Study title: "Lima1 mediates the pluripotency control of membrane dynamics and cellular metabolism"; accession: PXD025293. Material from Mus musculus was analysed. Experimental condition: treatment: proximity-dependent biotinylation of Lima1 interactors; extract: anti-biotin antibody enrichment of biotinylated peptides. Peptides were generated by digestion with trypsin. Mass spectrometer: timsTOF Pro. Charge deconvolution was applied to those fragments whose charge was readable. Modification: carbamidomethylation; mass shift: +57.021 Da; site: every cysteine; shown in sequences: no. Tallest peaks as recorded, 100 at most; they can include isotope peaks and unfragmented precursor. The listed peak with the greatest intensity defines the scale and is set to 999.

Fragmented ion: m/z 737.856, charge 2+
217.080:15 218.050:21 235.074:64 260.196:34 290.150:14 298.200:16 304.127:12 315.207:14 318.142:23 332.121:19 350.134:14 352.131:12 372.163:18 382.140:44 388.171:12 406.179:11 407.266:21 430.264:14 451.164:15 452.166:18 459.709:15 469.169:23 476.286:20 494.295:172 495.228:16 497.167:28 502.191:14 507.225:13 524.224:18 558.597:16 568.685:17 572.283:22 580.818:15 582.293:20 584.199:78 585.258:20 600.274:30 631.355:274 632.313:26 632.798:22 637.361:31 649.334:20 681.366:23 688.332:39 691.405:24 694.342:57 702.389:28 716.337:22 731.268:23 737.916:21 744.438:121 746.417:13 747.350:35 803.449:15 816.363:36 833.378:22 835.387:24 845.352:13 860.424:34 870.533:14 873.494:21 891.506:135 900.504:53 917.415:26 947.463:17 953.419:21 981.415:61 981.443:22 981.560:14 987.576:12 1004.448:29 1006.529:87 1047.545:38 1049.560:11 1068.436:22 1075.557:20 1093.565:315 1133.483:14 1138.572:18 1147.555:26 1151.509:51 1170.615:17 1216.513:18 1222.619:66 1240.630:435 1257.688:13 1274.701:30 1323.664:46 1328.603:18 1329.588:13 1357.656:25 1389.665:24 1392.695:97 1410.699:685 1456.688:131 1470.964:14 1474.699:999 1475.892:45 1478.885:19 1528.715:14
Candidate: SM[Oxidation]FSDFLHSFLK, probability 0.99
Mods: oxidation on M2; Cleavages seen: 11 of 11; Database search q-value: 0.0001; Protein's organism: Mus musculus; Residues the ladder does not order: none
Peak identities: y2+ = 260.196, y3+ = 407.266, y4+ = 494.295, y5+ = 631.355, y6+ = 744.438, y7+ = 891.506, y8+ = 1006.529, y9+ = 1093.565, y10+ = 1240.630, y11++ = 694.342, b2+ = 235.074, b3+ = 382.140, b4+ = 469.169, b5+ = 584.199, b6+ = 731.268, b8+ = 981.415, b9+ = 1068.436, b11+ = 1328.603, y4-H2O+ = 476.286, y7-H2O+ = 873.494, y9-H2O+ = 1075.557, y10-H2O+ = 1222.619, y11-CH4SO+ = 1323.664, b3-CH4SO+ = 318.142, b4-H2O+ = 451.164, b8-CH4SO+ = 917.415, b9-CH4SO+ = 1004.448, b10-CH4SO+ = 1151.509, a8+ = 953.419, parent+ = 1474.699, internal FSD-H2O = 332.121, internal FSD = 350.134, internal HSF = 372.163, internal M[Oxidation]FSD = 497.167